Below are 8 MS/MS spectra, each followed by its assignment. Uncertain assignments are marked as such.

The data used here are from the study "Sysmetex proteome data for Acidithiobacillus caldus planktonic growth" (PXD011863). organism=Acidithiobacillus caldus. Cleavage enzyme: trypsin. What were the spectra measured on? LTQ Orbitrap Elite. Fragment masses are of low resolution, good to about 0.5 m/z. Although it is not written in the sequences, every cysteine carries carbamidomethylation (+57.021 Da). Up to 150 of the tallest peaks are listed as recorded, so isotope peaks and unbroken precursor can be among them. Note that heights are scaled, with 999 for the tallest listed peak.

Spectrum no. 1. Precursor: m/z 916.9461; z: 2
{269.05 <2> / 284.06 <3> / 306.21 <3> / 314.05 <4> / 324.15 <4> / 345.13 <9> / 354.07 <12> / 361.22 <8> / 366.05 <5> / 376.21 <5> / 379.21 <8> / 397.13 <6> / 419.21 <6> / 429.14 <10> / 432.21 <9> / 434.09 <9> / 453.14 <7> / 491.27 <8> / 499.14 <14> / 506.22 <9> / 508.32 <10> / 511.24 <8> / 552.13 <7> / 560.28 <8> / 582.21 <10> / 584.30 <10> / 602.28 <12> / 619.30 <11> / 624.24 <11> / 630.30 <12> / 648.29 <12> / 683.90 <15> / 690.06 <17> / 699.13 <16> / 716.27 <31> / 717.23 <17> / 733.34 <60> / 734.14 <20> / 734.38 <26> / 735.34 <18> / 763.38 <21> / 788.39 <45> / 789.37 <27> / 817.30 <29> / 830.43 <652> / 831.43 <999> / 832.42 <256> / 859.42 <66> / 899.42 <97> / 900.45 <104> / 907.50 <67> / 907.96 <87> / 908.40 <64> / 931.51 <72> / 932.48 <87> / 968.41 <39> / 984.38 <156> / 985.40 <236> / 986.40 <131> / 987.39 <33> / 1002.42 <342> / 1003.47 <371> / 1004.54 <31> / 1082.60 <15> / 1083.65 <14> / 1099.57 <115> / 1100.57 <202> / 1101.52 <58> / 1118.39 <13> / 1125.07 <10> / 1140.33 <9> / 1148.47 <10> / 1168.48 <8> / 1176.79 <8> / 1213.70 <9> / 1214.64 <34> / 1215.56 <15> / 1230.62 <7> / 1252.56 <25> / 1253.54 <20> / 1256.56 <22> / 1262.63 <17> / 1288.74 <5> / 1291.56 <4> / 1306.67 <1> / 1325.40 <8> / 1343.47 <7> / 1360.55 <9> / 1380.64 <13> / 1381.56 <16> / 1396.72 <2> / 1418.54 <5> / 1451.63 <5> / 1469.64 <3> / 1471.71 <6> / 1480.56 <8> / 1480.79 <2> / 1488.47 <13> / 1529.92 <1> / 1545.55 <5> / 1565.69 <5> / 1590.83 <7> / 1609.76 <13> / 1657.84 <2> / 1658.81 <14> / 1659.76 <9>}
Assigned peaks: 733.34 -> y6, 830.43 -> y7 +P, 931.51 -> y8 +T, 1002.42 -> y9 +A, 1099.57 -> y10 +P, 1214.64 -> y11 +N[Deamidated], 831.43 -> b7, 1003.47 -> b9 +AT, 1100.57 -> b10 +P, 716.27 -> b6-H2O, 985.40 -> b9-H2O, 907.96 -> precursor-H2O++, 832.42 -> b7 13C, 1004.54 -> b9 13C, 1101.52 -> b10 13C, 1215.56 -> y11 13C
Top hit: FNIDEN[Deamidated]PATPPQYGIR
Certainty: 85%
Alternatives: FN[Deamidated]IDENPATPPQYGIR, 10%
Precursor error: +1.9 ppm

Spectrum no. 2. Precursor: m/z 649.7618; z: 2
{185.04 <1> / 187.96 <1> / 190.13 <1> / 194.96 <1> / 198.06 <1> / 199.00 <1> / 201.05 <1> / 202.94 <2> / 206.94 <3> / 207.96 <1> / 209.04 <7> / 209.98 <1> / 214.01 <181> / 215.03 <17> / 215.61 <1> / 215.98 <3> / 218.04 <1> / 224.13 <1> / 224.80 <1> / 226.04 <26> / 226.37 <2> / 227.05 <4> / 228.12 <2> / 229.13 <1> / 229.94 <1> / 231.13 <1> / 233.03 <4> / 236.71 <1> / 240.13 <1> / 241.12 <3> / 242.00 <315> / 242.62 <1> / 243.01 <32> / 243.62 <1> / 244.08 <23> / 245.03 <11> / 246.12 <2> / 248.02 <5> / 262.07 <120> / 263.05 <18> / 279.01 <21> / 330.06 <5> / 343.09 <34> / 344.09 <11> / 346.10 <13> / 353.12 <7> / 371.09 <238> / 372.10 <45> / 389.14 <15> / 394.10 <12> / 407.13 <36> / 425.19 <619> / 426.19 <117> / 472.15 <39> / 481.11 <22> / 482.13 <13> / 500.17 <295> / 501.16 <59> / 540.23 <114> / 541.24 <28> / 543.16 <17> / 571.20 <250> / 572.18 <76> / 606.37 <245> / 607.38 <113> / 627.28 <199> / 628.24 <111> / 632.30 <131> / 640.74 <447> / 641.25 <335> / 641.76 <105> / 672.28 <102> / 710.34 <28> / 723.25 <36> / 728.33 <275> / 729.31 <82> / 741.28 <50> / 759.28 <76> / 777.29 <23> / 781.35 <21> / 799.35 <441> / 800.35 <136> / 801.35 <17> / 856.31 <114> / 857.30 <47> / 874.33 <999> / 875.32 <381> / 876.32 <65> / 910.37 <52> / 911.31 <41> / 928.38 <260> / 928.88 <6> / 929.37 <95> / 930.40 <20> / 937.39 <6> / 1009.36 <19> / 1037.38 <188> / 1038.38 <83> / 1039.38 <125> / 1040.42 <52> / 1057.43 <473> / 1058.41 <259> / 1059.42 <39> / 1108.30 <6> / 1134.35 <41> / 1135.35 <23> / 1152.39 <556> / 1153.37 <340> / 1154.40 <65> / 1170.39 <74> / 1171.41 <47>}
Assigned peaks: 262.07 -> y2 +DK, 425.19 -> y3 +Y, 540.23 -> y4 +D, 627.28 -> y5 +S, 728.33 -> y6 +T, 799.35 -> y7 +A, 910.37 -> y8 +E[Dehydrated], 1039.38 -> y9 +E, 1170.39 -> y10 +M, 500.17 -> b4, 571.20 -> b5 +A, 672.28 -> b6 +T, 759.28 -> b7 +S, 874.33 -> b8 +D, 1037.38 -> b9 +Y, 1152.39 -> b10 +D, 407.13 -> y3-H2O, 710.34 -> y6-H2O, 781.35 -> y7-H2O, 242.00 -> b2-H2O, 371.09 -> b3-H2O, 741.28 -> b7-H2O, 856.31 -> b8-H2O, 1134.35 -> b10-H2O, 472.15 -> a4, 640.74 -> precursor-H2O++, 426.19 -> y3 13C, 501.16 -> b4 13C, 541.24 -> y4 13C, 572.18 -> b5 13C, 729.31 -> y6 13C, 800.35 -> y7 13C, 875.32 -> b8 13C, 1038.38 -> b9 13C, 1040.42 -> y9 13C, 1153.37 -> b10 13C, 1171.41 -> y10 13C
Top hit: QMEE[Dehydrated]ATSDYDK
Certainty: 45%
Alternatives: QME[Dehydrated]EATSDYDK, 40%

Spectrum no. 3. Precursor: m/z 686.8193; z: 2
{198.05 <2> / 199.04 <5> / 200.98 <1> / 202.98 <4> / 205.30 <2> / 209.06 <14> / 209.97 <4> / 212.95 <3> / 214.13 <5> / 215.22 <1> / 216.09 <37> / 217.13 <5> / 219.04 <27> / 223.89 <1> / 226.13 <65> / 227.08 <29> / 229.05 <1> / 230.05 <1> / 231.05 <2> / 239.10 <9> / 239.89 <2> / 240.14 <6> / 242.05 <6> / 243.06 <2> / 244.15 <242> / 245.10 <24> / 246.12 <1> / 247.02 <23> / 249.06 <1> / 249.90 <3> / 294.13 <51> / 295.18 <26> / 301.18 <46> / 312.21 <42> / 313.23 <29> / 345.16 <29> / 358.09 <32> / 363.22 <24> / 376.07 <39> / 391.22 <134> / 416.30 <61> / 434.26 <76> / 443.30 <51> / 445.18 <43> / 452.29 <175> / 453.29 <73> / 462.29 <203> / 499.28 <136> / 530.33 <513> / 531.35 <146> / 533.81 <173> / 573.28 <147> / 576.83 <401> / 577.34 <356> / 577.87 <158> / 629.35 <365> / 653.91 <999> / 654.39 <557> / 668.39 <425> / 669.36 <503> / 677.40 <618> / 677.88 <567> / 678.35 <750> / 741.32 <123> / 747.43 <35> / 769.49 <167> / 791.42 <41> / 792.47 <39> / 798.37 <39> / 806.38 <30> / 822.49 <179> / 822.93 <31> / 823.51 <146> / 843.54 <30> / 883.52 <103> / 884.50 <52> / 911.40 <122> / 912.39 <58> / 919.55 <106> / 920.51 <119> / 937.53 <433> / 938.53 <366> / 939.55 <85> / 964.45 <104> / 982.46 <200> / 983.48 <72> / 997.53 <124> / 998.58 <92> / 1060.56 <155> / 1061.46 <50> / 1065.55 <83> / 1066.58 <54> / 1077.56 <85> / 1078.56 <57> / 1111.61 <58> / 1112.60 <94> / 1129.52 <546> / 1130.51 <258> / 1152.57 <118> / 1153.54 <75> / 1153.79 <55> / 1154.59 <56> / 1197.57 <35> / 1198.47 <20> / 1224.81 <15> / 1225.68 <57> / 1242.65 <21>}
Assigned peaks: 244.15 -> y2 +PK, 391.22 -> y3 +F, 462.29 -> y4 +A, 769.49 -> y7 +HGI, 883.52 -> y8 +N, 997.53 -> y9 +N, 499.28 -> y9++, 629.35 -> y11++ +MQ[Deamidated], 247.02 -> b2 +DM, 376.07 -> b3 +Q[Deamidated], 741.32 -> b6 +NNH, 798.37 -> b7 +G, 911.40 -> b8 +I, 982.46 -> b9 +A, 1129.52 -> b10 +F, 226.13 -> y2-H2O, 358.09 -> b3-H2O, 964.45 -> b9-H2O, 1111.61 -> b10-H2O, 219.04 -> a2, 677.40 -> precursor-H2O++, 884.50 -> y8 13C, 912.39 -> b8 13C, 983.48 -> b9 13C, 998.58 -> y9 13C, 1130.51 -> b10 13C
Top hit: DMQ[Deamidated]NNHGIAFPK
Certainty: 98%
Alternatives: none close
Precursor error: -0.1 ppm

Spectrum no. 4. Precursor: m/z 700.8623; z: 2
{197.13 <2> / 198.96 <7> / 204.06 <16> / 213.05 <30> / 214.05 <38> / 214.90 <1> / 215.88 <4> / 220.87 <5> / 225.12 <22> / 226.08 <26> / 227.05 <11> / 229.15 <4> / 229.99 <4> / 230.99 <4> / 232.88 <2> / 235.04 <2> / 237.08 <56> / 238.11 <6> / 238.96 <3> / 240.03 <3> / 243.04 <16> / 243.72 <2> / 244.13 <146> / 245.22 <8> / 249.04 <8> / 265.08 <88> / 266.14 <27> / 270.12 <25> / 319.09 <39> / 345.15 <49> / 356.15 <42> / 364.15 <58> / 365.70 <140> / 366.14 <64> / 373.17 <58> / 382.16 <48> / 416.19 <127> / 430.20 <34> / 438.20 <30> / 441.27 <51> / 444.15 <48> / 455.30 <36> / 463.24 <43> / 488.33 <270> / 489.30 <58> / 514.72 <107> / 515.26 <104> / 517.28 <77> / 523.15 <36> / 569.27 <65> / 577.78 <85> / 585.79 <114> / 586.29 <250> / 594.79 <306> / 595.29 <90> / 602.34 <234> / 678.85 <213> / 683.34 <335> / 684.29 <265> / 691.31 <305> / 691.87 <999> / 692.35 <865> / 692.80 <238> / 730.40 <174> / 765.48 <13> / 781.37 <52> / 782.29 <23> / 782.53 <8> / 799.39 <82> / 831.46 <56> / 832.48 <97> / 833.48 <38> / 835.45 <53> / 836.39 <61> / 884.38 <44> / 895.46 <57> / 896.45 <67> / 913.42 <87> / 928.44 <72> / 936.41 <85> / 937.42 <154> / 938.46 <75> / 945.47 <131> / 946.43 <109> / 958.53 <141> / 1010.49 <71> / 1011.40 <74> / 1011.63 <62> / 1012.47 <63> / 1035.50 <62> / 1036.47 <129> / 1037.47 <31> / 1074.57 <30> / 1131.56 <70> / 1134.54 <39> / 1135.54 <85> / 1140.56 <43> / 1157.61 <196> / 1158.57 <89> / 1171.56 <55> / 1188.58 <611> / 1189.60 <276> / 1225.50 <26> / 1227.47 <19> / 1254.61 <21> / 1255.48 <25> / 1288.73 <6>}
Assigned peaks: 244.13 -> y2 +PK, 488.33 -> y4 +PF, 602.34 -> y5 +N, 730.40 -> y6 +Q, 365.70 -> y6++, 831.46 -> y7 +T, 416.19 -> y7++, 946.43 -> y8 +N[Deamidated], 1074.57 -> y9 +Q, 1131.56 -> y10 +G, 1188.58 -> y11 +G, 594.79 -> y11++, 213.05 -> b2 +IV, 270.12 -> b3 +G, 455.30 -> b5 +GQ, 799.39 -> b8 +N[Deamidated]TQ, 913.42 -> b9 +N, 1010.49 -> b10 +P, 1157.61 -> b11 +F, 1254.61 -> b12 +P, 226.08 -> y2-H2O, 373.17 -> y3-H2O, 928.44 -> y8-H2O, 1171.56 -> y11-NH3, 585.79 -> y11-H2O++, 438.20 -> b5-NH3, 781.37 -> b8-H2O, 895.46 -> b9-H2O, 896.45 -> b9-NH3, 1140.56 -> b11-NH3, 691.87 -> precursor-H2O++, 489.30 -> y4 13C, 1158.57 -> b11 13C, 1189.60 -> y11 13C
Top hit: IVGGQN[Deamidated]TQNPFPK
Certainty: 50%
Alternatives: IVGGQ[Deamidated]NTQNPFPK, 35%; IVGGQNTQ[Deamidated]NPFPK, 10%

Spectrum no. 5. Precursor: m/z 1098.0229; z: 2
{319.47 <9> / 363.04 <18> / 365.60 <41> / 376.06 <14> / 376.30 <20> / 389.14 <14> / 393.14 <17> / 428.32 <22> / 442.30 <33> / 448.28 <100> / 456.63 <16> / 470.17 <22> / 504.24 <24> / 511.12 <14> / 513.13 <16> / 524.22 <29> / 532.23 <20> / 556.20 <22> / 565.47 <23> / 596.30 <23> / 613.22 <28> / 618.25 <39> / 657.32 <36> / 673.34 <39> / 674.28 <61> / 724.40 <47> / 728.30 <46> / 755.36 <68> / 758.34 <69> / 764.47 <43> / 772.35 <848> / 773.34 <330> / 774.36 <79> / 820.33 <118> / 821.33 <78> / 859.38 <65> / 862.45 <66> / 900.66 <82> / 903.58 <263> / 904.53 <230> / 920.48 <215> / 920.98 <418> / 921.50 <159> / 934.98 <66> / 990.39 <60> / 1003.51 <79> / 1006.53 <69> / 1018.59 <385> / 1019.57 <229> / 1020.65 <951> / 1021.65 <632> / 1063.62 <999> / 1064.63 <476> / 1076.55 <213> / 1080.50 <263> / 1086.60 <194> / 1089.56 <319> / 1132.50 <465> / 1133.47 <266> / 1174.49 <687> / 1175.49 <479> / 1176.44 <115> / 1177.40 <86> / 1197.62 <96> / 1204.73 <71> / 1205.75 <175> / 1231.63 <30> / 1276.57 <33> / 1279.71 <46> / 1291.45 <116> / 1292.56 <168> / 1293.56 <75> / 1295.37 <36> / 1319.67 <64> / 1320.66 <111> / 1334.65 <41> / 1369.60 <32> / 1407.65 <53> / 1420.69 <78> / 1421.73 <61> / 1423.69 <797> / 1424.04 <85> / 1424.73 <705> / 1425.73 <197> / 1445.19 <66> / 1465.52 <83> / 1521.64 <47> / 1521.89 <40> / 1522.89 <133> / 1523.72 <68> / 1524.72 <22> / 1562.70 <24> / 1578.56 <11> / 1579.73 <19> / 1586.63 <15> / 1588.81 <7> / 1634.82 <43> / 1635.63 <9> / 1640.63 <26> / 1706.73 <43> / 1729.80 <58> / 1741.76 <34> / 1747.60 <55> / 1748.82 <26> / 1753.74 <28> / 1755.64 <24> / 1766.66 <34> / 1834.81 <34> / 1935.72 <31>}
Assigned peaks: 448.28 -> y4, 618.25 -> y6 +GI, 903.58 -> y9 +PTS, 1018.59 -> y10 +D, 1204.73 -> y12 +SV, 1319.67 -> y13 +D, 1420.69 -> y14 +T, 1521.89 -> y15 +T, 934.98 -> y18++ +Q[Deamidated]SM, 674.28 -> b5, 1292.56 -> b11, 1747.60 -> b16, 1834.81 -> b17 +S, 1935.72 -> b18 +T, 657.32 -> b5-NH3, 758.34 -> b6-NH3, 859.38 -> b7-NH3, 1729.80 -> b16-H2O, 428.32 -> a3, 1019.57 -> y10 13C, 1293.56 -> b11 13C, 1421.73 -> y14 13C
Top hit: YYQ[Deamidated]SMTTDSVDPTSGISTLK
Certainty: 20%
Alternatives: YYQSMTTDSVDPTSGISTLK isolated at M+1, 10%

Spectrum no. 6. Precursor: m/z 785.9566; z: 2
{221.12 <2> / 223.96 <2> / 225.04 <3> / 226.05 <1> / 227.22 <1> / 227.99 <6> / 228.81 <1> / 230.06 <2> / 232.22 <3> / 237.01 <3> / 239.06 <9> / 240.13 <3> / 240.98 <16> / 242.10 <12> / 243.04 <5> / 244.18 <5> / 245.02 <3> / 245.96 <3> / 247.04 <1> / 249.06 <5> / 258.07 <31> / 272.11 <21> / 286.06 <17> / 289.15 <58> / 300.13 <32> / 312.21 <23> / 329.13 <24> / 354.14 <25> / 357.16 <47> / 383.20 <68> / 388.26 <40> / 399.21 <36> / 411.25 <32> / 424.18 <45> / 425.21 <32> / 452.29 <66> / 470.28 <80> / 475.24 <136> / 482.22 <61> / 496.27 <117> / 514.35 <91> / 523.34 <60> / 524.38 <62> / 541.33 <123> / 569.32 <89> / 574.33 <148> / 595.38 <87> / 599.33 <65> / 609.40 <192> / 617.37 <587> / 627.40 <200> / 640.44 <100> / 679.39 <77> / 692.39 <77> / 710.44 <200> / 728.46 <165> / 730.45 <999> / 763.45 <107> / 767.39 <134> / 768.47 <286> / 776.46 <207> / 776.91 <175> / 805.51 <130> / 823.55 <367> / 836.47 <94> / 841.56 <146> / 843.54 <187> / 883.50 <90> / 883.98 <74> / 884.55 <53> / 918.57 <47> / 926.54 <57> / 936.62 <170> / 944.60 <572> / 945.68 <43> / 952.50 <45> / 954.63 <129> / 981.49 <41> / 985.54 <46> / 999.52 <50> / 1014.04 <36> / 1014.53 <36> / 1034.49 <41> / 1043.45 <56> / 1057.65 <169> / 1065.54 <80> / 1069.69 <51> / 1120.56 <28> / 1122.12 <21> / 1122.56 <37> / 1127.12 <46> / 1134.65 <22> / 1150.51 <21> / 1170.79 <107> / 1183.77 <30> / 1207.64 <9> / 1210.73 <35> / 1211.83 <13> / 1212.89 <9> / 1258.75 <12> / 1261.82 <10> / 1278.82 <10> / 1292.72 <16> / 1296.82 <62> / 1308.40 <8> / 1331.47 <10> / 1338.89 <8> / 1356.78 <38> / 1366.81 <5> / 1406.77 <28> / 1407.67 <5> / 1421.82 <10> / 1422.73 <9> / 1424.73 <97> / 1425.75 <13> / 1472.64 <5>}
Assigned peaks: 388.26 -> y3 +LQK, 617.37 -> y5 +N[Deamidated]N, 730.45 -> y6 +L, 843.54 -> y7 +I, 944.60 -> y8 +T, 1057.65 -> y9 +I, 1170.79 -> y10 +L, 1356.78 -> y12 +GE, 272.11 -> b3 +TLG, 514.35 -> b5 +EL, 627.40 -> b6 +I, 728.46 -> b7 +T, 841.56 -> b8 +I, 954.63 -> b9 +L, 1069.69 -> b10 +N[Deamidated], 1183.77 -> b11 +N, 1296.82 -> b12 +L, 1424.73 -> b13 +Q, 926.54 -> y8-H2O, 383.20 -> b4-H2O, 496.27 -> b5-H2O, 609.40 -> b6-H2O, 710.44 -> b7-H2O, 823.55 -> b8-H2O, 936.62 -> b9-H2O, 1406.77 -> b13-H2O, 776.91 -> precursor-H2O++, 945.68 -> y8 13C, 1407.67 -> b13-H2O 13C, 1425.75 -> b13 13C
Top hit: TLGELITILN[Deamidated]NLQK
Certainty: 80%
Alternatives: TLGELITILNN[Deamidated]LQK, 20%

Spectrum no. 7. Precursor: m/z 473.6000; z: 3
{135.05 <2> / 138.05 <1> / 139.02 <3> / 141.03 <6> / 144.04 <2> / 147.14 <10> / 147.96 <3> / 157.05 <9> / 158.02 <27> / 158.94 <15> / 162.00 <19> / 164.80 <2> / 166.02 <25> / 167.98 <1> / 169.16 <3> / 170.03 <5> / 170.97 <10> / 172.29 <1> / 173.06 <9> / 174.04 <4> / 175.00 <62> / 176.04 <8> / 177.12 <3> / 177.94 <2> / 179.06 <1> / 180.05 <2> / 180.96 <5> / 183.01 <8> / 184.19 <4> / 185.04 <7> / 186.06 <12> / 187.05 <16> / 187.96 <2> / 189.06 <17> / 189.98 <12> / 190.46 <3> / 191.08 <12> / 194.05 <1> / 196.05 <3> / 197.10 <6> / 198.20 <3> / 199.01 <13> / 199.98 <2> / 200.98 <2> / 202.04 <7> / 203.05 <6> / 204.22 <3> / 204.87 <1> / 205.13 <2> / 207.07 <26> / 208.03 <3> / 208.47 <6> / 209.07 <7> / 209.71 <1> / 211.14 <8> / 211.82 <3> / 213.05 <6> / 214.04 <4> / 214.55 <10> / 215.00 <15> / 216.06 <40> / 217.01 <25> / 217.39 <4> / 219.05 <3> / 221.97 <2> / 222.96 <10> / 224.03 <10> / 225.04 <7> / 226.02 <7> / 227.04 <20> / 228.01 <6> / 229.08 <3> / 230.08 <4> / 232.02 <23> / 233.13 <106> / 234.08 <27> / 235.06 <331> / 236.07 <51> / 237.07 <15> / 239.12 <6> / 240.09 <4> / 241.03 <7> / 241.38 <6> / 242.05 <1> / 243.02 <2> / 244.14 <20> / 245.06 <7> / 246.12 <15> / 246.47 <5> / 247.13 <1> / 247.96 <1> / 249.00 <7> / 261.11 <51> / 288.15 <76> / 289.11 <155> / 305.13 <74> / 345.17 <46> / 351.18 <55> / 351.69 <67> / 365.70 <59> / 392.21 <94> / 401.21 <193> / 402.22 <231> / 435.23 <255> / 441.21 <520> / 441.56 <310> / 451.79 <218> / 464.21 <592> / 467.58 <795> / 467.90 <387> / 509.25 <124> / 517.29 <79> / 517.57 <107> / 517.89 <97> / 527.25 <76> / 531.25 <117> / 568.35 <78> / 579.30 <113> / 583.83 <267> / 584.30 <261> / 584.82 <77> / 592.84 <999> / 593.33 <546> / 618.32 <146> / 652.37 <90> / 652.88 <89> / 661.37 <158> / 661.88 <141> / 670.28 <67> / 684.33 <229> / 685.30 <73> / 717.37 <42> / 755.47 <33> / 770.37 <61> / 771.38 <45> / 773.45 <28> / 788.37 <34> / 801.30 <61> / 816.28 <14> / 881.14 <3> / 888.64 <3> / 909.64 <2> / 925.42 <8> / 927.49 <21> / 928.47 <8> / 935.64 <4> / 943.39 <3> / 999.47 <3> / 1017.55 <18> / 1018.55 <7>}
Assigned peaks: 175.00 -> y1 +R, 232.02 -> y2 +G, 289.11 -> y3 +G, 402.22 -> y4 +I, 531.25 -> y5 +E, 618.32 -> y6 +S, 717.37 -> y7 +V, 927.49 -> y9 +PI, 464.21 -> y9++, 592.84 -> y11++ +TR, 661.37 -> y12++ +H, 441.21 -> y12+++, 235.06 -> b2 +PH, 351.69 -> b6++, 801.30 -> b7 +V, 401.21 -> b7++, 509.25 -> b9++ +SE, 158.02 -> y1-NH3, 583.83 -> y11-H2O++, 652.37 -> y12-H2O++, 684.33 -> b6-H2O, 392.21 -> b7-H2O++, 207.07 -> a2, 467.58 -> precursor-H2O+++, 928.47 -> y9 13C
Top hit: PHTRPIVSEIGGR
Certainty: 99%
Alternatives: none close
Precursor error: -0.6 ppm
Specificity: one end was not made by the enzyme

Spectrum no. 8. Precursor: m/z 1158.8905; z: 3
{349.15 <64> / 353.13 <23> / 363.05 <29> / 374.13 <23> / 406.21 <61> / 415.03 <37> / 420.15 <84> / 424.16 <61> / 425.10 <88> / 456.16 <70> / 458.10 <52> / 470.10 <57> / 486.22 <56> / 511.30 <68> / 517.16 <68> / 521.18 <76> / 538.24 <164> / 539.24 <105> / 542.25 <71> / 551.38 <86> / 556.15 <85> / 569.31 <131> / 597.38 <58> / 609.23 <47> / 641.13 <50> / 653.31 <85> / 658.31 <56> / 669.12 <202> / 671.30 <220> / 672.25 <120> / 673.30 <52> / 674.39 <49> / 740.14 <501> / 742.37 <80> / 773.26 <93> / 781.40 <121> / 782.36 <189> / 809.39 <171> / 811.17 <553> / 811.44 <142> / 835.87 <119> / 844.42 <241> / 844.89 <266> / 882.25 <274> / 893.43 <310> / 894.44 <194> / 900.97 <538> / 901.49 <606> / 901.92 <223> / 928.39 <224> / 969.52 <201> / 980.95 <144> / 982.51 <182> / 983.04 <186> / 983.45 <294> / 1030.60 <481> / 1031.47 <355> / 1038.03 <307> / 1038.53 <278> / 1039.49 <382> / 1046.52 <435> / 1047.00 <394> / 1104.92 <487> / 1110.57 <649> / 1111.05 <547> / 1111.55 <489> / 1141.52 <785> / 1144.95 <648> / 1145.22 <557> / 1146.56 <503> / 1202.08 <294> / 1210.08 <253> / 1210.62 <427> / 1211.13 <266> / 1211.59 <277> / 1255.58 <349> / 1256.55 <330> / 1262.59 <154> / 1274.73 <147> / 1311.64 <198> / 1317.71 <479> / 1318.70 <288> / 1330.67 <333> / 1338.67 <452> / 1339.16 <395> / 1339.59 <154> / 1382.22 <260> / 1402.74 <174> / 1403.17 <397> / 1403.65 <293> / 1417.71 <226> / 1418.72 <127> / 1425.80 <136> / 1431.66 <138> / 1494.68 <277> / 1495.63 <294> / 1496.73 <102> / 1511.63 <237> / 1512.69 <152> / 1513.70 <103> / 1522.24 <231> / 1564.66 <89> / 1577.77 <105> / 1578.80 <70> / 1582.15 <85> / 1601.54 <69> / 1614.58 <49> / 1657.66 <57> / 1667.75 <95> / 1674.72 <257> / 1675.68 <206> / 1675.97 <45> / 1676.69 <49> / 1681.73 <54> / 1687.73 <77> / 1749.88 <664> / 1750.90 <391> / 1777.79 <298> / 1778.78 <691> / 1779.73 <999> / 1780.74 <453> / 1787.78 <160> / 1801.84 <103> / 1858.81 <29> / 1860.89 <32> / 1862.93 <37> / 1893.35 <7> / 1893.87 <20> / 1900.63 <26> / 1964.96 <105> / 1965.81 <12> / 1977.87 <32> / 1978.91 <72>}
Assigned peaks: 349.15 -> y3 +TTQ, 486.22 -> y4 +H, 671.30 -> y6 +GQ, 928.39 -> y8 +EQ, 1255.58 -> y11 +AQQ, 1511.63 -> y13 +QQ, 1674.72 -> y14 +Y, 1787.78 -> y15 +L, 1858.81 -> y16 +A, 1522.24 -> y26++, 893.43 -> b8, 1030.60 -> b9 +H, 844.89 -> b15++, 900.97 -> b16++ +L, 1046.52 -> b18++ +YQ, 1111.05 -> b19++ +Q, 1146.56 -> b20++ +A, 1210.08 -> b21++ +Q, 1338.67 -> b23++ +QE, 1403.17 -> b24++ +Q, 1431.66 -> b25++ +G, 1495.63 -> b26++ +Q, 1614.58 -> b28++ +HT, 597.38 -> y5-NH3, 653.31 -> y6-H2O, 781.40 -> y7-H2O, 782.36 -> y7-NH3, 1494.68 -> y13-NH3, 1657.66 -> y14-NH3, 415.03 -> b4-H2O, 982.51 -> b17++ or y25+++, 672.25 -> y6 13C, 1031.47 -> b9 13C, 1256.55 -> y11 13C, 1512.69 -> y13 13C, 1675.68 -> y14 13C
Top hit: [Carbamyl]-GGFQPLHLHPVNFEALYQQAQQEQGQHTTQ
Certainty: 75%
Alternatives: none close